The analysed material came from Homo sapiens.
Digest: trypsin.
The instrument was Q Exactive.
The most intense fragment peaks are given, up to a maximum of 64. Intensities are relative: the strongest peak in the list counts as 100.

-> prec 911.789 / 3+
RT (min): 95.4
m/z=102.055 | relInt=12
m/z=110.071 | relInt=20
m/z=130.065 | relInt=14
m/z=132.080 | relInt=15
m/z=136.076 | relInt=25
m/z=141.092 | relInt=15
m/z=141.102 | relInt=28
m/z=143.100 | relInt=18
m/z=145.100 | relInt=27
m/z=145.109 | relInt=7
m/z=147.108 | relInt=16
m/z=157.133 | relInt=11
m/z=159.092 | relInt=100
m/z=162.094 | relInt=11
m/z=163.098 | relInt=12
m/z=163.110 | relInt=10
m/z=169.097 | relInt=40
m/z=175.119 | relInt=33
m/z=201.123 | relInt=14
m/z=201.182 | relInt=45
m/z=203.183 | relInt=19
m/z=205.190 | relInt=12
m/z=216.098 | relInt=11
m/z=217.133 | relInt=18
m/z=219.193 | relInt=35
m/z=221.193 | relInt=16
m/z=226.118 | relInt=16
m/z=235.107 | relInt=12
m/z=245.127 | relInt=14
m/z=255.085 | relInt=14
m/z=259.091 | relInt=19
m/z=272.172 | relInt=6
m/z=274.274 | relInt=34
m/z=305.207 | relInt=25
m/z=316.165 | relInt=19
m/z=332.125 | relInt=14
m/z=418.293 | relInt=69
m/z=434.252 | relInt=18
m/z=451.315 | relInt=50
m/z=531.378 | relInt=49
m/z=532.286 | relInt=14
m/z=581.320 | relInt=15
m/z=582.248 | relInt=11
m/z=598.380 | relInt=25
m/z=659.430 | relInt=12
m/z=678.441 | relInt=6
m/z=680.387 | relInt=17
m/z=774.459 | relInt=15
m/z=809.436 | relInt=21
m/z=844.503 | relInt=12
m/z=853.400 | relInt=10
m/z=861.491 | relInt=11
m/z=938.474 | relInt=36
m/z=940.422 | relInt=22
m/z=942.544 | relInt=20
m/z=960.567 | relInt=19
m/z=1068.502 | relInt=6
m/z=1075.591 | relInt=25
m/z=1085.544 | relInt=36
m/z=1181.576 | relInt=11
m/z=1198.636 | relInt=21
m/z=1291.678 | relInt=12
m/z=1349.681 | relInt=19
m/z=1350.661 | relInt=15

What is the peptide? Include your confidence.
(itraq8)-EFVEEFIWPAIQSSALYEDR
Assignment confidence: 0.99

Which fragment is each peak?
{"175.119": "y_1", "582.248": "y_4", "853.400": "y_7", "940.422": "y_8", "1068.502": "y_9", "1181.576": "y_10", "1349.681": "y_12", "434.252": "b_1", "581.320": "b_2", "680.387": "b_3", "809.436": "b_4", "938.474": "b_5", "1085.544": "b_6", "1198.636": "b_7", "102.055": "E immonium", "136.076": "Y immonium", "159.092": "W immonium"}

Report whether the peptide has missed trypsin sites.
The peptide contains none.

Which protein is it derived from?
Argininosuccinate synthase (ASS1, P00966), residues 67 to 86.

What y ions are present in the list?
y1, y4, y7, y8, y9, y10 and y12.

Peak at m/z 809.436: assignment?
The ion observed at m/z 809.436 is b_4. It represents the first 4 residues (EFVE), charge 1+.